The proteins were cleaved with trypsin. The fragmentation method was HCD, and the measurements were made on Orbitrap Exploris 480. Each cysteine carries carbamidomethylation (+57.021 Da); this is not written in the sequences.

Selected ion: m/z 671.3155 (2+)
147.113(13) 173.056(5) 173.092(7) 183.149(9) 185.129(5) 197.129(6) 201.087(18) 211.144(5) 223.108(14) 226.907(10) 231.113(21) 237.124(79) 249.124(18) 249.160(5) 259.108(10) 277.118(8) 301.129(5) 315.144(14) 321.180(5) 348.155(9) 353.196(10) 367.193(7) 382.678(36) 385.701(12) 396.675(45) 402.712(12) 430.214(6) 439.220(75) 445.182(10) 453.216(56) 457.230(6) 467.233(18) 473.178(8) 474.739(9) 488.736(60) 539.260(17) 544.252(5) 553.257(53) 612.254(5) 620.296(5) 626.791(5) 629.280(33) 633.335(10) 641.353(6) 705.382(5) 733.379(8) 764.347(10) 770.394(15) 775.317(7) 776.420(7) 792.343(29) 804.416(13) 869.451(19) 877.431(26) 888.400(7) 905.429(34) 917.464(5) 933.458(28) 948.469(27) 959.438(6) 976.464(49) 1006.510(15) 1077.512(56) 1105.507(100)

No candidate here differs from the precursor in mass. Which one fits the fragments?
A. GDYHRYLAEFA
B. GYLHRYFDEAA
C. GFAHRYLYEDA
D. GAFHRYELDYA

A
b and y ions matched: 16 for A, 1 for B, 1 for C and 1 for D.

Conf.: almost certain, 99%
Interpreted peaks:
* 173.056 = b2
* 173.092 = int(AE-CO)
* 185.129 = int(LA)
* 201.087 = int(AE)
* 237.124 = y2
* 249.124 = int(EF-CO)
* 259.108 = int(EF-H2O)
* 277.118 = int(EF)
* 301.129 = int(YH)
* 315.144 = b5++
* 348.155 = y3-H2O
* 396.675 = b6++
* 445.182 = a4
* 453.216 = b7++
* 457.230 = int(YHR)
* 473.178 = b4
* 488.736 = b8++
* 544.252 = b9-H2O++
* 553.257 = b9++
* 612.254 = b5-NH3
* 620.296 = int(YHRY)
* 626.791 = b10++
* 629.280 = b5
* 764.347 = a6
* 775.317 = b6-NH3
* 792.343 = b6
* 869.451 = y7
* 877.431 = a7
* 888.400 = b7-NH3
* 905.429 = b7
* 948.469 = a8
* 959.438 = b8-NH3
* 976.464 = b8
* 1006.510 = y8
* 1077.512 = a9
* 1105.507 = b9